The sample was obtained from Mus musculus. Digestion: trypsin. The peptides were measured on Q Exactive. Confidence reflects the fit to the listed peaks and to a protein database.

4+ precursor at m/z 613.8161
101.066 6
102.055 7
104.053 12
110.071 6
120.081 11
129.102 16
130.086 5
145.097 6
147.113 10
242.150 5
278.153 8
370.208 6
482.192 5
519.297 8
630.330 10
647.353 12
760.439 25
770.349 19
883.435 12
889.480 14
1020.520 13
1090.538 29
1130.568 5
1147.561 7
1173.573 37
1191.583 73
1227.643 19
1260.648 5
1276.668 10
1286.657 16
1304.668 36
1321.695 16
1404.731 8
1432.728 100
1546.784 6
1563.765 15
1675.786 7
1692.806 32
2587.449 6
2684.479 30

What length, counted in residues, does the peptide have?
22 residues.

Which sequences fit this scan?
TAGDHPGRAVQTLQMELQQIMK
Posterior probability: 99%

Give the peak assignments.
y1 (147.113), y2 (278.153), y4 (519.297), y5 (647.353), y6 (760.439), y7 (889.480), y8 (1020.520), b11 (1090.538), b12 (1191.583), b13 (1304.668), b14 (1432.728), b15 (1563.765), b16 (1692.806), y1-H2O (129.102), y1-NH3 (130.086), y5-NH3 (630.330), y9-H2O (1130.568), b12-H2O (1173.573), b13-H2O (1286.657), b16-NH3 (1675.786), a2 (145.097), a13 (1276.668), a14 (1404.731), internal LQ (242.150), internal LQQ (370.208), E immonium (102.055), M immonium (104.053), H immonium (110.071)

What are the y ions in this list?
y1, y2, y4, y5, y6, y7 and y8.

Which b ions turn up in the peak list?
b11, b12, b13, b14, b15 and b16.